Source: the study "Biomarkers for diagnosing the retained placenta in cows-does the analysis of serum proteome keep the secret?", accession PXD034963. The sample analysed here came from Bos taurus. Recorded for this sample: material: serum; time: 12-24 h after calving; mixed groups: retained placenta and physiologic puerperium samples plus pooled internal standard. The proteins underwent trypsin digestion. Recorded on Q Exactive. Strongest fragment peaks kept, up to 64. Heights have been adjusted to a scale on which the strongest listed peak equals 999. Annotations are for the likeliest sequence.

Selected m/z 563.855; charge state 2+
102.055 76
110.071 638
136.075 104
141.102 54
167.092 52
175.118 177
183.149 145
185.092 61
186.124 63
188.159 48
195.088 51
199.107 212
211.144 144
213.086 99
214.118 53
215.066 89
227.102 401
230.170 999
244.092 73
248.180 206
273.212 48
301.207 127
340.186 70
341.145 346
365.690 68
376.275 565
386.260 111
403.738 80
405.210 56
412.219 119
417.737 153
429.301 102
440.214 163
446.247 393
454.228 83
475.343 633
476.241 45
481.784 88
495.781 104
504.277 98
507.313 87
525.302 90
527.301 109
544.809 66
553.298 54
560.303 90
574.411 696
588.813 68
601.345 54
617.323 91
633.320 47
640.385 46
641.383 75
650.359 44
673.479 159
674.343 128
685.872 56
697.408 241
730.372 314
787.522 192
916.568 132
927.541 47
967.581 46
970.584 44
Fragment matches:
- y(1), 376.275
- y(2), 475.343
- y(3), 574.411
- y(4), 673.479
- y(5), 787.522
- y(6), 916.568
- y(7)++, 507.313
- b(2), 211.144
- b(3), 340.186
- b(4), 454.228
- b(5), 553.298
- a(2), 183.149
- a(5), 525.302
- int. PEN, 341.145
- int. PENV, 440.214
- imm. E, 102.055
- whole tag, 230.170
Peptide call: LPENVVVK[+229.1629] 99%
Mods: a TMT 6/10/11-plex tag on K8
Elemental formula: C49[13C]4H92N11[15N]O14
Calculated monoisotopic mass: 1125.6960 Da
Share of listed intensity explained: 46%
Bond coverage: 7 of 7
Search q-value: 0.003
Residues the ladder does not order: none